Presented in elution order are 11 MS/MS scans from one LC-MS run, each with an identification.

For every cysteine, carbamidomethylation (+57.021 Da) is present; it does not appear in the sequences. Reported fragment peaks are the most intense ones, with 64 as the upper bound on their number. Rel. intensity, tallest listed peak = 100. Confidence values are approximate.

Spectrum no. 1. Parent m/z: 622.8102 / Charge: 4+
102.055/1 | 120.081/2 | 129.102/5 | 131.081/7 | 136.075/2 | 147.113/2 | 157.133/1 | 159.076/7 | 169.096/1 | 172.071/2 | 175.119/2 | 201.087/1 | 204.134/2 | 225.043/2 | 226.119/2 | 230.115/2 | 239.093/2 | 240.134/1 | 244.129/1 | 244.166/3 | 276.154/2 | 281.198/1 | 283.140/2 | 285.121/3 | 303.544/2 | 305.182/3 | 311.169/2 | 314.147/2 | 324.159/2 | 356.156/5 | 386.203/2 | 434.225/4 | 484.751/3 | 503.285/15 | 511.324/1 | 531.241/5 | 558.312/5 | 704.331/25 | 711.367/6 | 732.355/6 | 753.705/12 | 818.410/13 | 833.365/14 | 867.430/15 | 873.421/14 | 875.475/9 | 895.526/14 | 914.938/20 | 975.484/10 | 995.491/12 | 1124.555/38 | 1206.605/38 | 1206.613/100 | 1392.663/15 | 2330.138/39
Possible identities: {"SAAGVRPAGSGGGAGEPSFTRDPTTGK": "90%"}
Peak labels:
102.055/1 <immonium E> | 120.081/2 <immonium F> | 129.102/5 <y1-H2O+> | 131.081/7 <a2+> | 136.075/2 <?> | 147.113/2 <y1+> | 157.133/1 <?> | 159.076/7 <b2+> | 169.096/1 <internal-PA> | 172.071/2 <internal-GGG> | 175.119/2 <?> | 201.087/1 <?> | 204.134/2 <y2+> | 225.043/2 <?> | 226.119/2 <internal-PAG> | 230.115/2 <b3+> | 239.093/2 <?> | 240.134/1 <?> | 244.129/1 <?> | 244.166/3 <?> | 276.154/2 <?> | 281.198/1 <?> | 283.140/2 <?> | 285.121/3 <?> | 303.544/2 <?> | 305.182/3 <y3+> | 311.169/2 <?> | 314.147/2 <?> | 324.159/2 <?> | 356.156/5 <?> | 386.203/2 <b5+> | 434.225/4 <?> | 484.751/3 <b12++> | 503.285/15 <y5+> | 511.324/1 <?> | 531.241/5 <?> | 558.312/5 <?> | 704.331/25 <?> | 711.367/6 <?> | 732.355/6 <y14++> | 753.705/12 <y24+++> | 818.410/13 <?> | 833.365/14 <?> | 867.430/15 <?> | 873.421/14 <?> | 875.475/9 <y8+> | 895.526/14 <?> | 914.938/20 <?> | 975.484/10 <?> | 995.491/12 <?> | 1124.555/38 <?> | 1206.605/38 <?> | 1206.613/100 <y11+> | 1392.663/15 <y13+> | 2330.138/39 <y25+>

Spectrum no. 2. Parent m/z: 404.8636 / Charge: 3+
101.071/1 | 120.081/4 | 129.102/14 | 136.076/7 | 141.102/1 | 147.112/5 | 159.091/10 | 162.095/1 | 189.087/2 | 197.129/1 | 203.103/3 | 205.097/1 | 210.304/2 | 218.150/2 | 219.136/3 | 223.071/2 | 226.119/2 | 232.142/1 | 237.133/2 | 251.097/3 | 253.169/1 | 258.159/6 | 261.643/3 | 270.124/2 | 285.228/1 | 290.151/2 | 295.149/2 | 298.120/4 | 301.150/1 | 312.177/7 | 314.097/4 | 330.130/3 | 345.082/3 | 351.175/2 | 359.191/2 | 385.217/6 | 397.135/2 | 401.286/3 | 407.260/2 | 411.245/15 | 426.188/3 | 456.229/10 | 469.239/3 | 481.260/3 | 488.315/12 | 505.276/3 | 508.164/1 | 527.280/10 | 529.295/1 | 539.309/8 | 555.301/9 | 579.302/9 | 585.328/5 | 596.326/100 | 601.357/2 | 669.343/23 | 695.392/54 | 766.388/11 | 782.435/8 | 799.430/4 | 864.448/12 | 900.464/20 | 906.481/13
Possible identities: {"DSEWVGQVHR": "99%"}
Peak labels:
101.071/1 <immonium Q> | 120.081/4 <?> | 129.102/14 <?> | 136.076/7 <?> | 141.102/1 <?> | 147.112/5 <?> | 159.091/10 <immonium W> | 162.095/1 <?> | 189.087/2 <?> | 197.129/1 <?> | 203.103/3 <?> | 205.097/1 <?> | 210.304/2 <?> | 218.150/2 <?> | 219.136/3 <?> | 223.071/2 <?> | 226.119/2 <?> | 232.142/1 <?> | 237.133/2 <internal-VH> | 251.097/3 <?> | 253.169/1 <?> | 258.159/6 <?> | 261.643/3 <y4-NH3++> | 270.124/2 <?> | 285.228/1 <?> | 290.151/2 <y5-NH3++> | 295.149/2 <y2-NH3+> | 298.120/4 <?> | 301.150/1 <?> | 312.177/7 <y2+> | 314.097/4 <b3-H2O+> | 330.130/3 <?> | 345.082/3 <?> | 351.175/2 <?> | 359.191/2 <?> | 385.217/6 <?> | 397.135/2 <?> | 401.286/3 <?> | 407.260/2 <?> | 411.245/15 <y3+> | 426.188/3 <?> | 456.229/10 <?> | 469.239/3 <?> | 481.260/3 <?> | 488.315/12 <?> | 505.276/3 <?> | 508.164/1 <?> | 527.280/10 <?> | 529.295/1 <?> | 539.309/8 <y4+> | 555.301/9 <?> | 579.302/9 <y5-NH3+> | 585.328/5 <?> | 596.326/100 <y5+> | 601.357/2 <?> | 669.343/23 <?> | 695.392/54 <y6+> | 766.388/11 <?> | 782.435/8 <?> | 799.430/4 <?> | 864.448/12 <y7-NH3+> | 900.464/20 <?> | 906.481/13 <?>

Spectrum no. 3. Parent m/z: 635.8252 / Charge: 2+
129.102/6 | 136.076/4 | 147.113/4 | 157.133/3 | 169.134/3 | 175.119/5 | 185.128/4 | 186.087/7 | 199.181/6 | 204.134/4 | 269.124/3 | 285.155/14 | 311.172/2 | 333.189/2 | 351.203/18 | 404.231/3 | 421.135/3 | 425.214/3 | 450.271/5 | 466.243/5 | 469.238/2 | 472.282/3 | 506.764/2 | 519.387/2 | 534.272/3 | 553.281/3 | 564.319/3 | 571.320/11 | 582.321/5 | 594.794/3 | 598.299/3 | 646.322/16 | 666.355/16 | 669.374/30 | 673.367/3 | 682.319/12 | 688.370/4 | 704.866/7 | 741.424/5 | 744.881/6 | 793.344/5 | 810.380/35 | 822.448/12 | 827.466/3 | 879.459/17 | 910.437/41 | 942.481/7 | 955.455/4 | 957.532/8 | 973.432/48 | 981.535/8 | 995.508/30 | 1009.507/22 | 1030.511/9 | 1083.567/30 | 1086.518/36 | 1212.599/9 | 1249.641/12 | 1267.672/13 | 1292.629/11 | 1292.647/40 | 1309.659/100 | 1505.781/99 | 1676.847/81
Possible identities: {"AILYQEQSYR": "99%"}
Peak labels:
129.102/6 <?> | 136.076/4 <immonium Y> | 147.113/4 <?> | 157.133/3 <a2+> | 169.134/3 <?> | 175.119/5 <y1+> | 185.128/4 <b2+> | 186.087/7 <?> | 199.181/6 <?> | 204.134/4 <?> | 269.124/3 <?> | 285.155/14 <?> | 311.172/2 <?> | 333.189/2 <?> | 351.203/18 <?> | 404.231/3 <?> | 421.135/3 <?> | 425.214/3 <y3+> | 450.271/5 <?> | 466.243/5 <?> | 469.238/2 <?> | 472.282/3 <?> | 506.764/2 <?> | 519.387/2 <?> | 534.272/3 <?> | 553.281/3 <y4+> | 564.319/3 <?> | 571.320/11 <b5-H2O+> | 582.321/5 <?> | 594.794/3 <?> | 598.299/3 <?> | 646.322/16 <?> | 666.355/16 <?> | 669.374/30 <?> | 673.367/3 <?> | 682.319/12 <y5+> | 688.370/4 <?> | 704.866/7 <?> | 741.424/5 <?> | 744.881/6 <?> | 793.344/5 <y6-NH3+> | 810.380/35 <y6+> | 822.448/12 <?> | 827.466/3 <?> | 879.459/17 <?> | 910.437/41 <?> | 942.481/7 <?> | 955.455/4 <?> | 957.532/8 <?> | 973.432/48 <y7+> | 981.535/8 <?> | 995.508/30 <?> | 1009.507/22 <?> | 1030.511/9 <?> | 1083.567/30 <?> | 1086.518/36 <y8+> | 1212.599/9 <?> | 1249.641/12 <?> | 1267.672/13 <?> | 1292.629/11 <?> | 1292.647/40 <?> | 1309.659/100 <?> | 1505.781/99 <?> | 1676.847/81 <?>

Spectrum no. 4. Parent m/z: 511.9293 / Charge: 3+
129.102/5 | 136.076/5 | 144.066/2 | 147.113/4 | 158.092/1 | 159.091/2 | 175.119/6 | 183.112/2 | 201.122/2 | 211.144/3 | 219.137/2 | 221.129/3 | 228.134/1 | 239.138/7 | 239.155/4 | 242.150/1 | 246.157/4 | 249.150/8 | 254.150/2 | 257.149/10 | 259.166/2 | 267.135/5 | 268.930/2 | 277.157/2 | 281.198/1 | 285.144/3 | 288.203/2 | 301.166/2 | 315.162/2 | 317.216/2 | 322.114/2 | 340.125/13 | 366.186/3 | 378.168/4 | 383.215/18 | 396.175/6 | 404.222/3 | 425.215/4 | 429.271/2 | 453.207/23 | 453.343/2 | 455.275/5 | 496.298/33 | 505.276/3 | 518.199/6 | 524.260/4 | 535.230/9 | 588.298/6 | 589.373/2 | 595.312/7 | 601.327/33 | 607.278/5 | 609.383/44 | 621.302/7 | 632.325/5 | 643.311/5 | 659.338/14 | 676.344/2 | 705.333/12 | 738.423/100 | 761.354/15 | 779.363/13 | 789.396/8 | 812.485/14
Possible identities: {"LYVDPAVAAVCNNK": "90%"}
Peak labels:
129.102/5 <y1-H2O+> | 136.076/5 <immonium Y> | 144.066/2 <?> | 147.113/4 <y1+> | 158.092/1 <?> | 159.091/2 <?> | 175.119/6 <?> | 183.112/2 <?> | 201.122/2 <?> | 211.144/3 <?> | 219.137/2 <?> | 221.129/3 <?> | 228.134/1 <?> | 239.138/7 <?> | 239.155/4 <?> | 242.150/1 <?> | 246.157/4 <?> | 249.150/8 <?> | 254.150/2 <?> | 257.149/10 <?> | 259.166/2 <?> | 267.135/5 <?> | 268.930/2 <?> | 277.157/2 <b2+> | 281.198/1 <?> | 285.144/3 <?> | 288.203/2 <?> | 301.166/2 <?> | 315.162/2 <?> | 317.216/2 <?> | 322.114/2 <?> | 340.125/13 <?> | 366.186/3 <?> | 378.168/4 <?> | 383.215/18 <?> | 396.175/6 <?> | 404.222/3 <?> | 425.215/4 <?> | 429.271/2 <?> | 453.207/23 <?> | 453.343/2 <?> | 455.275/5 <?> | 496.298/33 <?> | 505.276/3 <?> | 518.199/6 <y4-NH3+> | 524.260/4 <?> | 535.230/9 <y4+> | 588.298/6 <b5+> | 589.373/2 <?> | 595.312/7 <?> | 601.327/33 <?> | 607.278/5 <?> | 609.383/44 <?> | 621.302/7 <?> | 632.325/5 <?> | 643.311/5 <?> | 659.338/14 <b6+> | 676.344/2 <?> | 705.333/12 <y6+> | 738.423/100 <?> | 761.354/15 <?> | 779.363/13 <?> | 789.396/8 <?> | 812.485/14 <?>

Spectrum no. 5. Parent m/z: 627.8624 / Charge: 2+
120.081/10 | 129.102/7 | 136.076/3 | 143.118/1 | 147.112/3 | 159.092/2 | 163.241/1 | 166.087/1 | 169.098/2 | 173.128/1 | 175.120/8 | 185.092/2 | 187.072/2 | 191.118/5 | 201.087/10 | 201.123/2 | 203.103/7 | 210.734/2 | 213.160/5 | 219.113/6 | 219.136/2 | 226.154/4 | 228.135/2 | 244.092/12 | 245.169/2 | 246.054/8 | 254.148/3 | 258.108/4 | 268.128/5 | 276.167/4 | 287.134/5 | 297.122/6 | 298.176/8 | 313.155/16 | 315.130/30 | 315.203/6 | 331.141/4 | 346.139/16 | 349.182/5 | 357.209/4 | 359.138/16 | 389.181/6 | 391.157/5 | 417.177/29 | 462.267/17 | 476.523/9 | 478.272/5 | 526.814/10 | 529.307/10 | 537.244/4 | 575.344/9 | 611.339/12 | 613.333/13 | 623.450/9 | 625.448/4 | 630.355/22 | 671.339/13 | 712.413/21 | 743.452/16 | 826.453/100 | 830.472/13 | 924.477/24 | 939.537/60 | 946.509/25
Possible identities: {"TTLLNHILSSR": "99%"}
Peak labels:
120.081/10 <?> | 129.102/7 <?> | 136.076/3 <?> | 143.118/1 <?> | 147.112/3 <?> | 159.092/2 <?> | 163.241/1 <?> | 166.087/1 <?> | 169.098/2 <?> | 173.128/1 <?> | 175.120/8 <y1+> | 185.092/2 <b2-H2O+> | 187.072/2 <?> | 191.118/5 <?> | 201.087/10 <?> | 201.123/2 <?> | 203.103/7 <b2+> | 210.734/2 <?> | 213.160/5 <?> | 219.113/6 <?> | 219.136/2 <?> | 226.154/4 <?> | 228.135/2 <?> | 244.092/12 <?> | 245.169/2 <?> | 246.054/8 <?> | 254.148/3 <?> | 258.108/4 <?> | 268.128/5 <?> | 276.167/4 <?> | 287.134/5 <?> | 297.122/6 <?> | 298.176/8 <b3-H2O+> | 313.155/16 <?> | 315.130/30 <?> | 315.203/6 <?> | 331.141/4 <?> | 346.139/16 <?> | 349.182/5 <y3+> | 357.209/4 <?> | 359.138/16 <?> | 389.181/6 <?> | 391.157/5 <?> | 417.177/29 <?> | 462.267/17 <y4+> | 476.523/9 <?> | 478.272/5 <?> | 526.814/10 <y9++> | 529.307/10 <?> | 537.244/4 <?> | 575.344/9 <?> | 611.339/12 <?> | 613.333/13 <?> | 623.450/9 <?> | 625.448/4 <?> | 630.355/22 <?> | 671.339/13 <?> | 712.413/21 <y6+> | 743.452/16 <?> | 826.453/100 <y7+> | 830.472/13 <?> | 924.477/24 <?> | 939.537/60 <y8+> | 946.509/25 <?>

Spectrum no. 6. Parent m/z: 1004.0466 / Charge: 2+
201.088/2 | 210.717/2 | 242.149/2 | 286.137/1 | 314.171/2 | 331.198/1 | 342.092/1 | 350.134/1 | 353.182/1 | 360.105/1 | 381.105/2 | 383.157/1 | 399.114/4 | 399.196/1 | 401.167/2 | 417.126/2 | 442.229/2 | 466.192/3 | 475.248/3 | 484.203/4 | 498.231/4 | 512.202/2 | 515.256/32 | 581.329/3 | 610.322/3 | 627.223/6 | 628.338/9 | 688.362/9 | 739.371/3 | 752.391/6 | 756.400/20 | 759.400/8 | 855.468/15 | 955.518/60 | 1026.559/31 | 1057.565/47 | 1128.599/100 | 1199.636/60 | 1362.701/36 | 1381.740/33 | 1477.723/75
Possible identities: {"AELQLAGGAAVAPVAGGVEAAGK": "90%"}
Peak labels:
201.088/2 <b2+> | 210.717/2 <?> | 242.149/2 <internal-LAG> | 286.137/1 <internal-GVE> | 314.171/2 <b3+> | 331.198/1 <?> | 342.092/1 <?> | 350.134/1 <?> | 353.182/1 <?> | 360.105/1 <?> | 381.105/2 <?> | 383.157/1 <?> | 399.114/4 <?> | 399.196/1 <?> | 401.167/2 <?> | 417.126/2 <?> | 442.229/2 <b4+> | 466.192/3 <?> | 475.248/3 <y5+> | 484.203/4 <?> | 498.231/4 <?> | 512.202/2 <?> | 515.256/32 <?> | 581.329/3 <?> | 610.322/3 <?> | 627.223/6 <?> | 628.338/9 <?> | 688.362/9 <y8+> | 739.371/3 <?> | 752.391/6 <?> | 756.400/20 <?> | 759.400/8 <y9+> | 855.468/15 <?> | 955.518/60 <y11+> | 1026.559/31 <y12+> | 1057.565/47 <?> | 1128.599/100 <?> | 1199.636/60 <?> | 1362.701/36 <?> | 1381.740/33 <y17+> | 1477.723/75 <?>

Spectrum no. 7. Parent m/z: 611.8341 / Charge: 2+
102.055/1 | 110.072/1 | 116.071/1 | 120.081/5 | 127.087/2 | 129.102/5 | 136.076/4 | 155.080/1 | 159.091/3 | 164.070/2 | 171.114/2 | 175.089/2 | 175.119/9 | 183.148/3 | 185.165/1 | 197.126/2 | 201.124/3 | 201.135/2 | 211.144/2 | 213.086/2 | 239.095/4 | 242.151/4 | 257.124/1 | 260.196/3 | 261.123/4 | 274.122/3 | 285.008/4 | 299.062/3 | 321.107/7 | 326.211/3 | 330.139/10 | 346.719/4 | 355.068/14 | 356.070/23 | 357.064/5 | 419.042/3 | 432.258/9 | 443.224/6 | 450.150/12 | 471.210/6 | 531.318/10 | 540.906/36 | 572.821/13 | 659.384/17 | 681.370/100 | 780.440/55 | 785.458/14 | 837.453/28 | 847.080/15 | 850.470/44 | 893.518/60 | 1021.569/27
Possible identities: {"NSQLVPYFVR": "98%"}
Peak labels:
102.055/1 <?> | 110.072/1 <?> | 116.071/1 <?> | 120.081/5 <immonium F> | 127.087/2 <?> | 129.102/5 <?> | 136.076/4 <immonium Y> | 155.080/1 <?> | 159.091/3 <?> | 164.070/2 <?> | 171.114/2 <?> | 175.089/2 <?> | 175.119/9 <y1+> | 183.148/3 <?> | 185.165/1 <?> | 197.126/2 <internal-VP> | 201.124/3 <?> | 201.135/2 <?> | 211.144/2 <?> | 213.086/2 <?> | 239.095/4 <?> | 242.151/4 <internal-QL> | 257.124/1 <?> | 260.196/3 <?> | 261.123/4 <internal-PY> | 274.122/3 <?> | 285.008/4 <?> | 299.062/3 <?> | 321.107/7 <?> | 326.211/3 <?> | 330.139/10 <b3+> | 346.719/4 <?> | 355.068/14 <?> | 356.070/23 <?> | 357.064/5 <?> | 419.042/3 <?> | 432.258/9 <?> | 443.224/6 <b4+> | 450.150/12 <?> | 471.210/6 <?> | 531.318/10 <?> | 540.906/36 <?> | 572.821/13 <?> | 659.384/17 <?> | 681.370/100 <y5+> | 780.440/55 <y6+> | 785.458/14 <?> | 837.453/28 <?> | 847.080/15 <?> | 850.470/44 <?> | 893.518/60 <y7+> | 1021.569/27 <?>

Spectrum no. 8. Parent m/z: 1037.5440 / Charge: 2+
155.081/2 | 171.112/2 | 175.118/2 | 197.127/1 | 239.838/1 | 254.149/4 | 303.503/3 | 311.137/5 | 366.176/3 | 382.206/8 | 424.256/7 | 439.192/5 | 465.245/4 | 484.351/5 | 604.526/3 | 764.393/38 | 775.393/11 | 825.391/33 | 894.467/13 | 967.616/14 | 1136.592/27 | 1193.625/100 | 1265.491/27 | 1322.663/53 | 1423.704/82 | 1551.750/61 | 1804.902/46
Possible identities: {"VAVPGVQTEGTSALPELYSR": "99%"}
Peak labels:
155.081/2 <internal-PG> | 171.112/2 <b2+> | 175.118/2 <y1+> | 197.127/1 <internal-VP> | 239.838/1 <?> | 254.149/4 <internal-VPG> | 303.503/3 <?> | 311.137/5 <?> | 366.176/3 <?> | 382.206/8 <internal-PGVQ> | 424.256/7 <b5+> | 439.192/5 <?> | 465.245/4 <?> | 484.351/5 <?> | 604.526/3 <?> | 764.393/38 <y6+> | 775.393/11 <?> | 825.391/33 <?> | 894.467/13 <?> | 967.616/14 <?> | 1136.592/27 <y10+> | 1193.625/100 <y11+> | 1265.491/27 <?> | 1322.663/53 <y12+> | 1423.704/82 <y13+> | 1551.750/61 <y14+> | 1804.902/46 <y17+>

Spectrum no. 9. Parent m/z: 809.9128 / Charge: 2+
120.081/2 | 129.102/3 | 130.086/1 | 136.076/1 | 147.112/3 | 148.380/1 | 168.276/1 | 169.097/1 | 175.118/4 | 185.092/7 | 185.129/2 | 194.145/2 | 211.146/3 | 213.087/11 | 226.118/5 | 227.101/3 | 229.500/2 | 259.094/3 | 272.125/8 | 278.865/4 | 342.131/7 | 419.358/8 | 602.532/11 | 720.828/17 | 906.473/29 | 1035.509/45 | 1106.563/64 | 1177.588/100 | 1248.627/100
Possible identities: {"EAAVAAAESAFALAGNR": "90%"}
Peak labels:
120.081/2 <immonium F> | 129.102/3 <?> | 130.086/1 <?> | 136.076/1 <?> | 147.112/3 <?> | 148.380/1 <?> | 168.276/1 <?> | 169.097/1 <?> | 175.118/4 <y1+> | 185.092/7 <?> | 185.129/2 <internal-AL> | 194.145/2 <?> | 211.146/3 <?> | 213.087/11 <?> | 226.118/5 <?> | 227.101/3 <?> | 229.500/2 <?> | 259.094/3 <?> | 272.125/8 <b3+> | 278.865/4 <?> | 342.131/7 <?> | 419.358/8 <?> | 602.532/11 <?> | 720.828/17 <?> | 906.473/29 <y9+> | 1035.509/45 <y10+> | 1106.563/64 <y11+> | 1177.588/100 <y12+> | 1248.627/100 <y13+>

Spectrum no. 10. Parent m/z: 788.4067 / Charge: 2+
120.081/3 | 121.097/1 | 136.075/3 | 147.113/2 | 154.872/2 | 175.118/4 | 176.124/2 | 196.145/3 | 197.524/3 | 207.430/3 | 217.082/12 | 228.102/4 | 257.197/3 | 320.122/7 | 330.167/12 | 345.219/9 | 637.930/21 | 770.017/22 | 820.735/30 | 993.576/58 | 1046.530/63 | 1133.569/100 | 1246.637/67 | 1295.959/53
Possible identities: {"SEILSAMLQEEGIR": "90%"}
Peak labels:
120.081/3 <?> | 121.097/1 <?> | 136.075/3 <?> | 147.113/2 <?> | 154.872/2 <?> | 175.118/4 <y1+> | 176.124/2 <?> | 196.145/3 <?> | 197.524/3 <?> | 207.430/3 <?> | 217.082/12 <b2+> | 228.102/4 <?> | 257.197/3 <?> | 320.122/7 <?> | 330.167/12 <b3+> | 345.219/9 <y3+> | 637.930/21 <?> | 770.017/22 <?> | 820.735/30 <?> | 993.576/58 <?> | 1046.530/63 <y9+> | 1133.569/100 <y10+> | 1246.637/67 <y11+> | 1295.959/53 <?>

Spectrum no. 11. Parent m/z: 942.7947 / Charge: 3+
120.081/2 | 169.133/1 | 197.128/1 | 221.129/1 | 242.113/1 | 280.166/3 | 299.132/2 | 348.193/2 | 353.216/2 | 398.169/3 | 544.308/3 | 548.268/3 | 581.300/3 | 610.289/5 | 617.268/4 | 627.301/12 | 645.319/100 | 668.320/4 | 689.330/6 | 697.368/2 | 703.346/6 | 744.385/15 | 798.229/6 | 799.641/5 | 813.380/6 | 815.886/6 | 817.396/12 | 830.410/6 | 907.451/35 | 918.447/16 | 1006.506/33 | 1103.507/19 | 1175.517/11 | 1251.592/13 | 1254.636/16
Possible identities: {"LSFTNNAVANCPSPVTFVYVPGENTK": "90%"}
Peak labels:
120.081/2 <immonium F> | 169.133/1 <internal-PV-CO> | 197.128/1 <internal-PV> | 221.129/1 <?> | 242.113/1 <?> | 280.166/3 <?> | 299.132/2 <?> | 348.193/2 <b3+> | 353.216/2 <?> | 398.169/3 <internal-PGEN> | 544.308/3 <internal-PVTFV> | 548.268/3 <y5+> | 581.300/3 <?> | 610.289/5 <?> | 617.268/4 <?> | 627.301/12 <?> | 645.319/100 <y6+> | 668.320/4 <?> | 689.330/6 <?> | 697.368/2 <?> | 703.346/6 <?> | 744.385/15 <y7+> | 798.229/6 <?> | 799.641/5 <?> | 813.380/6 <?> | 815.886/6 <?> | 817.396/12 <?> | 830.410/6 <b8-NH3+> | 907.451/35 <y8+> | 918.447/16 <?> | 1006.506/33 <?> | 1103.507/19 <?> | 1175.517/11 <b11-NH3+> | 1251.592/13 <?> | 1254.636/16 <y11+>
Likely co-fragmented peptide: SGPYGQIFRPDNFVFGQTGAGNNWAK, 3+, precursor 943.46. Ions: b3+ at 242.113 | y8+ at 817.396 | y9+ at 918.447 | b9+ at 1006.506

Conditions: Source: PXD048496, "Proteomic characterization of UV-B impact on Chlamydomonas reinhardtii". Species of origin: Chlamydomonas reinhardtii. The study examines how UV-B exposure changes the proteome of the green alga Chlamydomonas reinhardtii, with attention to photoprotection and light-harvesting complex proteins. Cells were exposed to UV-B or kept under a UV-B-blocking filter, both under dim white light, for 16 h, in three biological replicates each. Experimental condition: material: cells, membrane-enriched pellet; treatment: UV-B; time: 16 h; medium: High Salt Medium. Proteins were subjected to digestion with trypsin. These spectra were measured on Q Exactive HF.